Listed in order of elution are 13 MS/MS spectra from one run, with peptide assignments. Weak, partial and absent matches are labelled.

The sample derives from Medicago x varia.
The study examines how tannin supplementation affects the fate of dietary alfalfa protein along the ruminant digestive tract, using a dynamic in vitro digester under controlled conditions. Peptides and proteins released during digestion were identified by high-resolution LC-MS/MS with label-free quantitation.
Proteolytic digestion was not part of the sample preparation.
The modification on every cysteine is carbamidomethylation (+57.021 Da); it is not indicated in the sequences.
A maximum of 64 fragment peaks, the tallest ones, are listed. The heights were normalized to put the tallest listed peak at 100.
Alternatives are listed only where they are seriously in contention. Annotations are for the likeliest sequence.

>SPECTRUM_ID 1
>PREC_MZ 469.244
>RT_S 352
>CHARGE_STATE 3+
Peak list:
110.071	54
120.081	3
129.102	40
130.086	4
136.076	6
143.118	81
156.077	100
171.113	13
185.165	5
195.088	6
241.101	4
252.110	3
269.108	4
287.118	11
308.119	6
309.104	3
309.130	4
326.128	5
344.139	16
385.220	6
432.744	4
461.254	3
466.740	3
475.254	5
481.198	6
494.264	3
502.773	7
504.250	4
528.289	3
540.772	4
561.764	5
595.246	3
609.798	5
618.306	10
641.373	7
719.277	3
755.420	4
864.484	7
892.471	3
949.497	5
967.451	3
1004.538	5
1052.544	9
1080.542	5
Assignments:
* 156.08 = y1 +H
* 287.12 = y2 +M
* 344.14 = y3 +G
* 481.20 = y4 +H
* 241.10 = y4^2
* 595.25 = y5 +N
* 504.25 = y8^2 +RQK
* 561.76 = y9^2 +D
* 618.31 = y10^2 +I
* 171.11 = b2 +AV
* 269.11 = y2-18
* 326.13 = y3-18
* 609.80 = y10-17^2
* 143.12 = a2
* 195.09 = internal HG
* 252.11 = internal NH
* 309.13 = internal NHG
* 385.22 = internal IDR
* 528.29 = internal DRQK
* 110.07 = immonium H
Proposed peptides:
- AVIDRQKNHGMH: 90%
Modifications: none
Cleavages seen: 8 of 11

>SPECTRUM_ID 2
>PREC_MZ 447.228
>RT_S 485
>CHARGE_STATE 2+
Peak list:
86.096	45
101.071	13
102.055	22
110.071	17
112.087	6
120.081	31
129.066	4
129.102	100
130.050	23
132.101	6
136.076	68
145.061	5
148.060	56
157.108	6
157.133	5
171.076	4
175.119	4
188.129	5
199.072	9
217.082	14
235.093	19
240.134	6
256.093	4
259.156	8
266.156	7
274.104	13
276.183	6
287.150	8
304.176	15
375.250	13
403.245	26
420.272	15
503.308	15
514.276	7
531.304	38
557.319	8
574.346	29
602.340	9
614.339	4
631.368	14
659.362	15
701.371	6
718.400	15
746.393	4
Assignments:
* 148.06 = y1 +E
* 235.09 = y2 +S
* 304.18 = b2 +RF
* 403.25 = b3 +V
* 531.30 = b4 +Q
* 266.16 = b4^2
* 602.34 = b5 +A
* 659.36 = b6 +G
* 746.39 = b7 +S
* 130.05 = y1-18
* 217.08 = y2-18
* 274.10 = y3-18
* 287.15 = b2-17
* 514.28 = b4-17
* 276.18 = a2
* 375.25 = a3
* 503.31 = a4
* 574.35 = a5
* 631.37 = a6
* 718.40 = a7
* 129.07 = internal AG
* 145.06 = internal GS
* 101.07 = immonium Q
* 102.06 = immonium E
* 112.09 = immonium R-17
* 120.08 = immonium F
Proposed peptides:
- RFVQAGSE: 99%
Modifications: none
Cleavages seen: 6 of 7

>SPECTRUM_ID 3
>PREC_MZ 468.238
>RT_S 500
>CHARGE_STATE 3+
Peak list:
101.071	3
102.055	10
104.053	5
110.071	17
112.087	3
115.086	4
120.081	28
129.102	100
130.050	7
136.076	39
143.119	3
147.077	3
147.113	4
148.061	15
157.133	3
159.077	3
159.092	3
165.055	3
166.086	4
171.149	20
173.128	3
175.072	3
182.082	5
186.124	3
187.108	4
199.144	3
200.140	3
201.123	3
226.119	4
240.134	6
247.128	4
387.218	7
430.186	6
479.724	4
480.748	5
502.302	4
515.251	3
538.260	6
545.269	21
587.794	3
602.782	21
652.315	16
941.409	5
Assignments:
* 148.06 = y1 +E
* 247.13 = y2 +V
* 502.30 = y4 +RV
* 387.22 = y6^2 +RD
* 545.27 = y9^2 +SND
* 602.78 = y10^2 +D
* 652.32 = y11^2 +V
* 199.14 = b2 +VV
* 515.25 = b5 +DSN
* 130.05 = y1-18
* 171.15 = a2
* 102.06 = immonium E
* 112.09 = immonium R-17
Proposed peptides:
- VVDSNDRDRVVE: 90%
Modifications: none
Cleavages seen: 8 of 11

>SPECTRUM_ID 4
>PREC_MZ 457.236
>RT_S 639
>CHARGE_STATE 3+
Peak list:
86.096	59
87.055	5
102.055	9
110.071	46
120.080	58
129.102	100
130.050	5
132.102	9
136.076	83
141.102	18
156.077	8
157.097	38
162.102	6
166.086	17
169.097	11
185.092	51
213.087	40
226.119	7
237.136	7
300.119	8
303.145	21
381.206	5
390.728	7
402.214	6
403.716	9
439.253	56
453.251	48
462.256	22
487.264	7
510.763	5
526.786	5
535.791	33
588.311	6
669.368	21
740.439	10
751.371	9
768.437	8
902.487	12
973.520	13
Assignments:
* 166.09 = y1 +F
* 303.15 = y2 +H
* 402.21 = y3 +V
* 902.49 = y7
* 973.52 = y8 +A
* 487.26 = y8^2
* 535.79 = y9^2 +P
* 185.09 = b2 +SP
* 300.12 = b3 +D
* 526.79 = y9-18^2
* 157.10 = a2
* 669.37 = internal PATKRD
* 110.07 = immonium H
* 120.08 = immonium F
Proposed peptides:
- SPDPATKRDVHF: 90%
Modifications: none
Cleavages seen: 7 of 11

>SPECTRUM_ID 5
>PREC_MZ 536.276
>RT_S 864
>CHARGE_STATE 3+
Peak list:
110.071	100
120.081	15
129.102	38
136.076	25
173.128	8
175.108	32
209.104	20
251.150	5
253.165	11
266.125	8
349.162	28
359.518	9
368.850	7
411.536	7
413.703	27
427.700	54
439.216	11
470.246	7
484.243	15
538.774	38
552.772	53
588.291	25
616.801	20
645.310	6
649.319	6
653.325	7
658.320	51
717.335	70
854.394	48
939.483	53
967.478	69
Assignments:
* 175.11 = y2 +VG
* 717.34 = b7
* 854.39 = b8 +H
* 427.70 = b8^2
* 967.48 = b9 +I
* 484.24 = b9^2
* 552.77 = b10^2 +H
* 588.29 = b11^2 +A
* 616.80 = b12^2 +G
* 253.17 = b2-17
* 658.32 = b13-18^2
* 939.48 = a9
* 209.10 = internal HA
* 251.15 = internal HI
* 266.13 = internal HAG
* 110.07 = immonium H
Proposed peptides:
- LRMSGGDHIHAGTVVG: 90%
Modifications: none
Cleavages seen: 7 of 15

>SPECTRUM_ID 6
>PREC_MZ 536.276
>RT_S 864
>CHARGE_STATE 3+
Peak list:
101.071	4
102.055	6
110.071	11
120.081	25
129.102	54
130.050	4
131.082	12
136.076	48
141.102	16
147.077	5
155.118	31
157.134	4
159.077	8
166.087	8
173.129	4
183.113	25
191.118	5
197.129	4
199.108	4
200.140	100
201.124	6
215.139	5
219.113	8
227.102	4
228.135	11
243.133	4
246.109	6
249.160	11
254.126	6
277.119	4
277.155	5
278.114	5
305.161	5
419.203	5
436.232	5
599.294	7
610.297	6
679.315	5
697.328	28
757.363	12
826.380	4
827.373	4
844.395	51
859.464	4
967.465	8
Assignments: none made
Proposed peptides: none found

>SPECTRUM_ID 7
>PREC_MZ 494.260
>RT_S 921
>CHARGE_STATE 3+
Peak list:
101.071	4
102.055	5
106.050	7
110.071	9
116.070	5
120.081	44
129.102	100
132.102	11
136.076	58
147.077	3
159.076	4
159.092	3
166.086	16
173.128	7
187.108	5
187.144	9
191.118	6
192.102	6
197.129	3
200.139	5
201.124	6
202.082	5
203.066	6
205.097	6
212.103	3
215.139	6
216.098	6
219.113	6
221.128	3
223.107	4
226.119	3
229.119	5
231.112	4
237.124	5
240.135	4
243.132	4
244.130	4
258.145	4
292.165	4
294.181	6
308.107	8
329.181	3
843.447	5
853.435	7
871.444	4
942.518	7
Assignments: none made
Proposed peptides: none found

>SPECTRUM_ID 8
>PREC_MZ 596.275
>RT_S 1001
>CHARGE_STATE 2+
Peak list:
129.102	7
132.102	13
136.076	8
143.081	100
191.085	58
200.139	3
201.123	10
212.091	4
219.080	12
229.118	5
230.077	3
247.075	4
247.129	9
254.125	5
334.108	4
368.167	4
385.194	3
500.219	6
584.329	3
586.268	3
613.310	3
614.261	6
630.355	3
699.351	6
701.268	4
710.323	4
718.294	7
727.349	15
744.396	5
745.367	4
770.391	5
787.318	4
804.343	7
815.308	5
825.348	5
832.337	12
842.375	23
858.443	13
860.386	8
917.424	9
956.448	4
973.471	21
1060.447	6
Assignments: none made
Proposed peptides: unknown

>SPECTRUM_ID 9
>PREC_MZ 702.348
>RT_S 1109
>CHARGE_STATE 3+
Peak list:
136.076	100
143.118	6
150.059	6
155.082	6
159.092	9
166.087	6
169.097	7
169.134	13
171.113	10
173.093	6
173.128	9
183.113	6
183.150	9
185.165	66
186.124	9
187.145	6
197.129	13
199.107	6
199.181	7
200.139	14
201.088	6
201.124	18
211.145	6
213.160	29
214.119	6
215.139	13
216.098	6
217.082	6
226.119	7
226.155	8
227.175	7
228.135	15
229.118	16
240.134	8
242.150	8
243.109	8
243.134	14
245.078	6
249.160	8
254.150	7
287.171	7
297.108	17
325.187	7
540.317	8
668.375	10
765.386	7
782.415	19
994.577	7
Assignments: none made
Proposed peptides: no reliable match

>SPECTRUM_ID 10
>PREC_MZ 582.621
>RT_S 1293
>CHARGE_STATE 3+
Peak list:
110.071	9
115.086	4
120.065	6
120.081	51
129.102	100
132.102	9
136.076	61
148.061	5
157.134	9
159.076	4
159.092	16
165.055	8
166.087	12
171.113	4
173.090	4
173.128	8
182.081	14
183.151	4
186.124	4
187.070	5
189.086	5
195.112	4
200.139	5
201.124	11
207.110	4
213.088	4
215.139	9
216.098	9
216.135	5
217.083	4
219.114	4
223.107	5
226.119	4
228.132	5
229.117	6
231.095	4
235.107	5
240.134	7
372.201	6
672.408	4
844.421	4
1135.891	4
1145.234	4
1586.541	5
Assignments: none made
Proposed peptides: unidentified

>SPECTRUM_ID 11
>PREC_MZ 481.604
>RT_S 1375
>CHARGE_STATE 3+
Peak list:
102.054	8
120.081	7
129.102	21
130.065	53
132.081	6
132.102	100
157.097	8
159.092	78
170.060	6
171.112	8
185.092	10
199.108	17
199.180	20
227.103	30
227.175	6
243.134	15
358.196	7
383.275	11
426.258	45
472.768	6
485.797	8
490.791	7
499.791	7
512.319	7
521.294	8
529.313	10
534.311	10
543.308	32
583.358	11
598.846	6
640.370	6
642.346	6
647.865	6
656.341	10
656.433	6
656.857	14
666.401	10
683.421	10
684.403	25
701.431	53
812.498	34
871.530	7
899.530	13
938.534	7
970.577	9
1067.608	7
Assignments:
* 132.10 = y1 +L
* 358.20 = y3 +PE
* 227.18 = b2 +II
* 383.28 = b3 +R
* 512.32 = b4 +E
* 583.36 = b5 +A
* 684.40 = b6 +T
* 812.50 = b7 +K
* 499.79 = b8^2 +W
* 543.31 = b9^2 +S
* 243.13 = y2-18
* 666.40 = b6-18
* 490.79 = b8-18^2
* 1067.61 = b9-18
* 199.18 = a2
* 157.10 = internal SP-28
* 185.09 = internal SP
* 199.11 = internal PE-28
* 227.10 = internal PE
* 102.05 = immonium E
* 159.09 = immonium W
Proposed peptides:
- IIREATKWSPEL: 99%
Modifications: none
Cleavages seen: 9 of 11

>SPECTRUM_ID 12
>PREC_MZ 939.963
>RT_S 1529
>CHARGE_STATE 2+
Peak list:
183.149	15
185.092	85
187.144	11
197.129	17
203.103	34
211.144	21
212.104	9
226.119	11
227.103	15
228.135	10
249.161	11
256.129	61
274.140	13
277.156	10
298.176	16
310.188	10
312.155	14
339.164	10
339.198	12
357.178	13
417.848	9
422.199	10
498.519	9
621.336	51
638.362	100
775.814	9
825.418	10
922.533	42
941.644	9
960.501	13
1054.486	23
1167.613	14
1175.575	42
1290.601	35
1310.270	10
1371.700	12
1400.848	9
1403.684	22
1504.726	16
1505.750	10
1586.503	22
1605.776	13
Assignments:
* 960.50 = y8
* 1175.58 = y10 +NT
* 1290.60 = y11 +D
* 1403.68 = y12 +L
* 1504.73 = y13 +T
* 1605.78 = y14 +T
* 203.10 = b2 +TT
* 274.14 = b3 +A
* 185.09 = b2-18
* 256.13 = b3-18
* 357.18 = b4-18
* 339.20 = internal PIQ
Proposed peptides:
- TTATTLDNTNRPIQDAF: 80%
- TTATTLDNTNQPIRDAF: 10%

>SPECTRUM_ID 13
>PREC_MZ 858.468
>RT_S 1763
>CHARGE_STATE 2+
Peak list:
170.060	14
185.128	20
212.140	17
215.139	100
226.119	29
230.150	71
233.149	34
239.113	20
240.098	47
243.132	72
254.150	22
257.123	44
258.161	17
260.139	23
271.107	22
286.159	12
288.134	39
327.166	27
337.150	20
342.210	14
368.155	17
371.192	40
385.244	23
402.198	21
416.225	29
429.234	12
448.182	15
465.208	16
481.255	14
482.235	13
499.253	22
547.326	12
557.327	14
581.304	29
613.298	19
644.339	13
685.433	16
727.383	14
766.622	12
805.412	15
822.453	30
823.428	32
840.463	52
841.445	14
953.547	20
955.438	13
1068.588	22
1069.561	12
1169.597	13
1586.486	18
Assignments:
* 233.15 = y2 +TL
* 547.33 = y4 +KW
* 243.13 = b2 +LE
* 371.19 = b3 +Q
* 499.25 = b4 +Q
* 613.30 = b5 +N
* 840.46 = b7 +KV
* 953.55 = b8 +L
* 1068.59 = b9 +D
* 1169.60 = b10 +T
* 822.45 = b7-18
* 823.43 = b7-17
* 215.14 = a2
* 429.23 = internal VLDT
Proposed peptides:
- LEQQNKVLDTKWTL: 99%
Modifications: none
Cleavages seen: 9 of 13